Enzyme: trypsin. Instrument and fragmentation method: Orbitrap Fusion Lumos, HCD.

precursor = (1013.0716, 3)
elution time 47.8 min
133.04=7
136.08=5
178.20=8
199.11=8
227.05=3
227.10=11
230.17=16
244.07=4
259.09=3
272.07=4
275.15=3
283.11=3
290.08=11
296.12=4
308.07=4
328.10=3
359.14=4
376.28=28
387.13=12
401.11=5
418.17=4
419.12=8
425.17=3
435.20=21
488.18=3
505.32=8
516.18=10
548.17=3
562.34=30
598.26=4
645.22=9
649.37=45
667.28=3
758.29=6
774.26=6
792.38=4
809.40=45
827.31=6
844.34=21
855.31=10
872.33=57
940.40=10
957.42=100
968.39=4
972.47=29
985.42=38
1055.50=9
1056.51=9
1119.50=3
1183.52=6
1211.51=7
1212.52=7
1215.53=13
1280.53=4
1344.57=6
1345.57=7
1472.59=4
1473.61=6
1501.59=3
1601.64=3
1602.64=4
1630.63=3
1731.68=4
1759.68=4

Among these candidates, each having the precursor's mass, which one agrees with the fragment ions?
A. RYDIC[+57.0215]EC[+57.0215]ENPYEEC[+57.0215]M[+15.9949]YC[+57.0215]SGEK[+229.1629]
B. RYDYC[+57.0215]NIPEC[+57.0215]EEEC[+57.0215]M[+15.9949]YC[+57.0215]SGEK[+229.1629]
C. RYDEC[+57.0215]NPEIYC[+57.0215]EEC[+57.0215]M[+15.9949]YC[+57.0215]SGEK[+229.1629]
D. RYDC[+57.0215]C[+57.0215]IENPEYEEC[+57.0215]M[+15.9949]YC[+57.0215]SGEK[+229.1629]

Which one? B, RYDYC[+57.0215]NIPEC[+57.0215]EEEC[+57.0215]M[+15.9949]YC[+57.0215]SGEK[+229.1629]. For the b and y ions, the match counts are 8 for A, 13 for B, 8 for C and 8 for D.

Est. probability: 0.99
Marked peaks: 133.04 imm(C(cam)); 136.08 imm(Y); 199.11 int PE-28; 227.10 int PE; 230.17 cleaved tag; 259.09 int EE; 272.07 int EC[+57.0215]-18; 290.08 int EC[+57.0215]; 308.07 int C[+57.0215]M[+15.9949]; 376.28 y1; 387.13 int PEC[+57.0215]; 401.11 int EC[+57.0215]E-18; 418.17 b3-17; 419.12 int EC[+57.0215]E; 435.20 b3; 505.32 y2; 516.18 int PEC[+57.0215]E; 548.17 int EC[+57.0215]EE; 562.34 y3; 598.26 b4; 645.22 int PEC[+57.0215]EE; 649.37 y4; 758.29 b5; 774.26 int PEC[+57.0215]EEE; 792.38 y5-17; 809.40 y5; 844.34 a6; 855.31 b6-17; 872.33 b6; 957.42 a7; 968.39 b7-17; 972.47 y6; 985.42 b7; 1055.50 y7-64; 1056.51 y7-64 M+1; 1119.50 y7; 1183.52 a9; 1211.51 b9; 1212.52 b9 M+1; 1215.53 y8-64; 1344.57 y9-64; 1345.57 y9-64 M+1